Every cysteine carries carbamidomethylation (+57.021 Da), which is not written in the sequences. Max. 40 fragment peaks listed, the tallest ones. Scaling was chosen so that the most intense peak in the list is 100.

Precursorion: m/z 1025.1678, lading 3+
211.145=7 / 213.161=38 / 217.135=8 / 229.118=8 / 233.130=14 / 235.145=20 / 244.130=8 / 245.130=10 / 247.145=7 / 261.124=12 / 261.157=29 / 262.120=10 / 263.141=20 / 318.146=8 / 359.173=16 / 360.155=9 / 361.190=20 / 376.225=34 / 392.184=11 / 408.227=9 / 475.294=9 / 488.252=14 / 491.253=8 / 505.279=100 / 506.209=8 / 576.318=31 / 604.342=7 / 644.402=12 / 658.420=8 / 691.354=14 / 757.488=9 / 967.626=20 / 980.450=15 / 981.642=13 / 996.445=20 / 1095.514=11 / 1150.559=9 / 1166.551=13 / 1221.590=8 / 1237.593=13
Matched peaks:
m/z 261.157: y2 +NK
m/z 408.227: y3 +F
m/z 505.279: y4 +P
m/z 576.318: y5 +A
m/z 996.445: y8 +SW(diox)D
m/z 1095.514: y9 +V
m/z 1166.551: y10 +A
m/z 1237.593: y11 +A
m/z 213.161: b2 +IV
m/z 376.225: b3 +Y
m/z 475.294: b4 +V
m/z 604.342: b5 +E
m/z 244.130: y2-NH3
m/z 488.252: y4-NH3
m/z 217.135: int(PF-CO)
m/z 229.118: int(VE)
m/z 233.130: int(PY-CO)
m/z 235.145: int(VY-CO)
m/z 245.130: int(PF)
m/z 261.124: int(PY)
m/z 262.120: int(FN)
m/z 263.141: int(VY)
m/z 359.173: int(PFN)
m/z 392.184: int(YVE)
m/z 491.253: int(VYVE)
m/z 506.209: int(PYMN)
What it could be:
1. IVYVESPYMNWGVGQLAAVSW(diox)DAPFNK (highly likely, 85%)
2. anything else (less likely, 15%)
Mods: dioxidation on W21 | Calculated mass: 3072.4691 Da | Intensity explained: 75% | Bond coverage: 12 of 26 | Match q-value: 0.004 | Source protein: Hydrazine synthase subunit alpha (kuste2861, Q1Q0T2) | Location: 325-351 | Observed mass: 3072.482 Da | Stretches of unproven order: I1-V2, S6-L16, S20-D22, N26-K27

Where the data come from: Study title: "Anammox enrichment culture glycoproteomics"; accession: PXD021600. The study covers Candidatus Kuenenia stuttgartensis and Candidatus Brocadia sapporoensis. Recorded for this sample: material: enrichment culture biomass. Proteins were proteolysed with trypsin. Peptides were fragmented with HCD and the spectra were recorded on Q Exactive.